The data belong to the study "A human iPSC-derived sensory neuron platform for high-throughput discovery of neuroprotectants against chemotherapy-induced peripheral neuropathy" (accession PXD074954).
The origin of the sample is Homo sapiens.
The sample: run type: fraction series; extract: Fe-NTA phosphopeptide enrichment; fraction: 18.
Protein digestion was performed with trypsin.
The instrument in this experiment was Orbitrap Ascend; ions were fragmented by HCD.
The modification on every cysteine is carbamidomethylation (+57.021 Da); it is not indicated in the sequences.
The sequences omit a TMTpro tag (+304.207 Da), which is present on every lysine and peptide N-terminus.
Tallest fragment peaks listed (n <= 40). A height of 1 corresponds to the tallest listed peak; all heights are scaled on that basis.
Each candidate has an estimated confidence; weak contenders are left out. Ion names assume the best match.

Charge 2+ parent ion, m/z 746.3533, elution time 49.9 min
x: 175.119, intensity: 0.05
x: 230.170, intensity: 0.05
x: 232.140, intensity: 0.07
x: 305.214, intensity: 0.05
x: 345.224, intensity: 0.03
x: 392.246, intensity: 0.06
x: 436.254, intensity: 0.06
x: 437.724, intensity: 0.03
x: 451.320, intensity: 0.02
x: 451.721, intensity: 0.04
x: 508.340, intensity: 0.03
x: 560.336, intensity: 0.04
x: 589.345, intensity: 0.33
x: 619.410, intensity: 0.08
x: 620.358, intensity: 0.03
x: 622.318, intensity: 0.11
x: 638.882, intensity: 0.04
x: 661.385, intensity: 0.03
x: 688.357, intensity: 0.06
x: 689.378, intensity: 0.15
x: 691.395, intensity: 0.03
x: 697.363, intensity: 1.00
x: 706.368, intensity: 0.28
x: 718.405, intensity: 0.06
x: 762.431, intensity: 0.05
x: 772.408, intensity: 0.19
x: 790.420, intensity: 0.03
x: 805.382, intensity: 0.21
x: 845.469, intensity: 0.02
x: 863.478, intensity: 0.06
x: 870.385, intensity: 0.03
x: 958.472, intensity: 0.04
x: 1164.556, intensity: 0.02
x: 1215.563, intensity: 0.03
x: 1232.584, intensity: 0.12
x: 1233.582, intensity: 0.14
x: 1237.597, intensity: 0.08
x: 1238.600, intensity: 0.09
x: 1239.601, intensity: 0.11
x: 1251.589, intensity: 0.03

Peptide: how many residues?
A total of 11 residues.

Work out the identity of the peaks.
175.119 is y1, 232.140 is y2, 305.214 is whole tag, 345.224 is y3, 436.254 is b1, 589.345 is y5, 622.318 is b3, 697.363 is precursor-H3PO4++, 772.408 is y8-H3PO4, 805.382 is b6-H3PO4, 870.385 is y8, 958.472 is y10-H3PO4

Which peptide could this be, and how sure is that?
MADGGS[Phospho]PFLGR (confidence 0.99)

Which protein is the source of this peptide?
Vinexin (SORBS3, O60504), residues 343 to 353.

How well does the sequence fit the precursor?
m/z calculated: 746.3530. Resulting error: +0.5 ppm.

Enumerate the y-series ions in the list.
y1, y2, y3, y5 and y8.

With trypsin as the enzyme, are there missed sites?
No missed sites.